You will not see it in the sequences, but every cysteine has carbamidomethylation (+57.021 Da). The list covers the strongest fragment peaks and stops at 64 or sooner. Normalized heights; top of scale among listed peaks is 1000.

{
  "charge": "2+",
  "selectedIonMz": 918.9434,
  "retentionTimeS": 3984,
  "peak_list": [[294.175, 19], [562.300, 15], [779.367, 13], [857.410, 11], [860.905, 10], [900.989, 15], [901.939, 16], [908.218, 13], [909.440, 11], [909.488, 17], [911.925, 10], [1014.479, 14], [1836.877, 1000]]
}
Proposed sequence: VYNGKDFNTFEIDFK
Assignment confidence: 0.60
Neutral mass: 1835.872 Da
Matched peaks: precursor 1836.877, y2 294.175, b5 562.300, y13-NH3²⁺ 779.367, y14-NH3²⁺ 860.905

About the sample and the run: In terms of species, the sample is from Flavobacterium johnsoniae. Experimental condition: medium: CYE medium. The proteins were cleaved with trypsin. Source instrument: timsTOF Pro.